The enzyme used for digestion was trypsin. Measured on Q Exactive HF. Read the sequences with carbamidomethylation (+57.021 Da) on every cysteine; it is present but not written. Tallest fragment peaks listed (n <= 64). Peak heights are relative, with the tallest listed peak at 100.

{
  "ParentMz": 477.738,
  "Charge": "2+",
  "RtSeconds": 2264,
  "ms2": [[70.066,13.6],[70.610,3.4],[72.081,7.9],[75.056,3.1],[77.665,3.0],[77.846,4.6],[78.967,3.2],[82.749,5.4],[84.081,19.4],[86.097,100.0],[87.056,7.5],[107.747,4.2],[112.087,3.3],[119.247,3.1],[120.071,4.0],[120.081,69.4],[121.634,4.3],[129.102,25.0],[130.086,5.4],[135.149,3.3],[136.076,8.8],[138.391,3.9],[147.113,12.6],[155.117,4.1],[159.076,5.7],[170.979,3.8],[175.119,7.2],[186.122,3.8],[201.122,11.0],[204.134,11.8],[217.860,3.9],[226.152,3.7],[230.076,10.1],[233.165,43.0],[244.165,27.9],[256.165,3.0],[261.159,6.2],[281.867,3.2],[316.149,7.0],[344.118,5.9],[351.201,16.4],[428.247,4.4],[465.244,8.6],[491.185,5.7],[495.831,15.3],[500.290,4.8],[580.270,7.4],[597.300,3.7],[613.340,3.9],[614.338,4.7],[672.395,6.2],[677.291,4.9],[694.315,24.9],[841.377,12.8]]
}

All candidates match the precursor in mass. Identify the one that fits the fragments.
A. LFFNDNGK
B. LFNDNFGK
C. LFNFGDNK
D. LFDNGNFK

Option B: LFNDNFGK. Match counts for b and y ions: 5 for A, 8 for B, 5 for C and 5 for D.

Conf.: 99%
Ion assignments: 84.08 Imm-K-NH3 | 86.10 Imm-L/I | 87.06 Imm-N | 120.08 Imm-F | 129.10 y1-H2O+ | 130.09 y1-NH3+ | 147.11 y1+ | 186.12 y2-H2O+ | 204.13 y2+ | 230.08 int. ND | 233.17 a2+ | 261.16 b2+ | 344.12 int. NDN | 351.20 y3+ | 465.24 y4+ | 491.19 int. FNDN | 580.27 y5+ | 677.29 y6-NH3+ | 694.32 y6+ | 841.38 y7+